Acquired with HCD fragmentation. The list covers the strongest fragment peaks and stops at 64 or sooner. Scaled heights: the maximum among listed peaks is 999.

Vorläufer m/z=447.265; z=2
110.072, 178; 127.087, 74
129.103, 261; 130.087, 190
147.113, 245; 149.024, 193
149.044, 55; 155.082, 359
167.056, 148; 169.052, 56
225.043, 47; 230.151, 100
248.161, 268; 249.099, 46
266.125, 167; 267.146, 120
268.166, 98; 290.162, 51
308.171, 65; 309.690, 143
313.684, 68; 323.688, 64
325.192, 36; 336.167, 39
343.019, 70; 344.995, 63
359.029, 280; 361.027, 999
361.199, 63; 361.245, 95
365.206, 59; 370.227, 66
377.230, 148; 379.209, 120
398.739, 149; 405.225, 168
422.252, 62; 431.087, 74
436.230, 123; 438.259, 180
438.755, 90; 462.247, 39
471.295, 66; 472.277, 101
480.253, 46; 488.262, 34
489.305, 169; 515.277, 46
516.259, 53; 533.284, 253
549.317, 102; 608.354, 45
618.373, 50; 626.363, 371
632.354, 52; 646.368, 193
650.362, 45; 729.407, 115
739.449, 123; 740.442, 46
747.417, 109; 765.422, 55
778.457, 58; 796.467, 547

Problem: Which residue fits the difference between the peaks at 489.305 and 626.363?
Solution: It works out to 137.058, which fits histidine (H) (residue mass 137.059).

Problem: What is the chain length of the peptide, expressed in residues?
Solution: Length: 8 residues.

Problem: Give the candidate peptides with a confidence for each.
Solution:
1) PGLHQLTK - confident

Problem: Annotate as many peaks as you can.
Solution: 110.072 (imm(H)); 127.087 (a2); 129.103 (y1-H2O); 130.087 (y1-NH3); 147.113 (y1); 155.082 (b2); 230.151 (y2-H2O); 248.161 (y2); 266.125 (HQ internal); 267.146 (b5++); 268.166 (b3); 308.171 (GLH internal); 313.684 (y5++); 323.688 (b6++); 361.245 (y3); 365.206 (b7-H2O++); 370.227 (y6++); 377.230 (a4); 379.209 (LHQ internal); 398.739 (y7++); 405.225 (b4); 436.230 (GLHQ internal); 438.259 (p-H2O++); 438.755 (p-NH3++); 471.295 (y4-H2O); 472.277 (y4-NH3); 489.305 (y4); 515.277 (b5-H2O); 516.259 (b5-NH3); 533.284 (b5); 608.354 (y5-H2O); 618.373 (a6); 626.363 (y5); 646.368 (b6); 729.407 (b7-H2O); 739.449 (y6); 747.417 (b7); 778.457 (y7-H2O); 796.467 (y7)

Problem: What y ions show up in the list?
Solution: y1, y2, y3, y4, y5, y6 and y7.

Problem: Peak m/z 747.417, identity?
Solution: The peak at m/z 747.417 is b7: the first 7 residues (PGLHQLT), charge 1+.